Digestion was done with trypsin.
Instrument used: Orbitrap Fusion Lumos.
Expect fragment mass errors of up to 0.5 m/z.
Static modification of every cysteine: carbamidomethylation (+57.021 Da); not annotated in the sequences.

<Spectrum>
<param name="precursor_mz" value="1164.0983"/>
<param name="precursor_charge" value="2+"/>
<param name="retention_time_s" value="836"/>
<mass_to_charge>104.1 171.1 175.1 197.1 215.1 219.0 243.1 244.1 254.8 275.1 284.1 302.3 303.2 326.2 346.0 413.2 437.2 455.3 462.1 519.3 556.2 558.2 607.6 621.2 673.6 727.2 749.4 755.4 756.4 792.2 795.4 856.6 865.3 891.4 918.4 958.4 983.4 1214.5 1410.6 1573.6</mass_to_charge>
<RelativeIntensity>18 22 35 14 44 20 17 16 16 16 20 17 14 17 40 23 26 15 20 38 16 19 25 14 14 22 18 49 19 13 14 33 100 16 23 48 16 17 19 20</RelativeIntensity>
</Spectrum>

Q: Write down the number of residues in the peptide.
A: It has 21 residues.

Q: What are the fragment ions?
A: [(175.1, "y1"), (462.1, "y4"), (519.3, "y5"), (795.4, "y7"), (983.4, "y9"), (865.3, "y15++"), (958.4, "y17++"), (171.1, "b2"), (284.1, "b3"), (413.2, "b4"), (755.4, "b7"), (918.4, "b8"), (215.1, "y2-NH3"), (346.0, "y3-NH3"), (727.2, "a7"), (558.2, "y10++ or b10++"), (607.6, "y11++ or b11++"), (104.1, "imm(M)"), (756.4, "b7 isotope")]

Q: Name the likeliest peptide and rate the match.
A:
* GIIEGERYPVVMSTYLGVMGR [99%]

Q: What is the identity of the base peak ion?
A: Peak m/z 865.3 -> y15++: the last 15 residues (RYPVVMSTYLGVMGR), charge 2+.